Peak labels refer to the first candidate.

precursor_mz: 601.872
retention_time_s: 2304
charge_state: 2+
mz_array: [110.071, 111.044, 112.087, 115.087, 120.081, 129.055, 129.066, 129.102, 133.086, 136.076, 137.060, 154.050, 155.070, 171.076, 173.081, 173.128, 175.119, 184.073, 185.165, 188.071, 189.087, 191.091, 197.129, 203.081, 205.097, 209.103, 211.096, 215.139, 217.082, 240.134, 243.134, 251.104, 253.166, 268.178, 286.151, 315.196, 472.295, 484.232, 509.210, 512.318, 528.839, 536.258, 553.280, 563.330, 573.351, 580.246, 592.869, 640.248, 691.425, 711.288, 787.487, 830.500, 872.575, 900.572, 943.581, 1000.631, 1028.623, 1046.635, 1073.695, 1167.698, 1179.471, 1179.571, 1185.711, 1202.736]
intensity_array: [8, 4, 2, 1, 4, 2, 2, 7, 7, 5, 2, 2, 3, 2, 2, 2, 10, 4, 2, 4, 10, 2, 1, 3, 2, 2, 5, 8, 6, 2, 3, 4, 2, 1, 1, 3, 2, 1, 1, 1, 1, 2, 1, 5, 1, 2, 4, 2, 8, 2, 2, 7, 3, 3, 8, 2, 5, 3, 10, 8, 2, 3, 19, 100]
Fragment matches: 175.119: y1, 563.330: y4, 691.425: y5, 1073.695: y8, 243.134: b2, 512.318: b4, 787.487: b6, 900.572: b7, 1028.623: b8, 286.151: y2-NH3, 830.500: y6-NH3, 943.581: y7-NH3, 472.295: y7-NH3^2, 528.839: y8-NH3^2, 215.139: a2, 872.575: a7, 1000.631: a8, 592.869: parent-H2O^2, 1202.736: parent, 112.087: Imm-R-NH3, 120.081: Imm-F
Best hit: EILRKFIQR, probability 0.99
Formula: C55H95N17O13
Monoisotopic mass: 1201.7295 Da
Share of listed intensity explained: 56%
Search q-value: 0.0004
Protein: Tyrosine-protein phosphatase non-receptor type 12 (PTPN12, Q05209)
Location: 5-13
Organism: Homo sapiens
Measured neutral mass: 1201.729 Da
Order not fixed by the main ion series: L3-R4

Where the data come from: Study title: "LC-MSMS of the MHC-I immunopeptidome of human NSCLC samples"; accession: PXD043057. Sampled organism(s): Homo sapiens. Sample details: material: lung tumor tissue; clinical group: non-small cell lung carcinoma; extract: MHC class I immunoprecipitation (W6/32), eluted peptides. Enzyme field: none; sample not digested. What were the spectra measured on? orbitrap.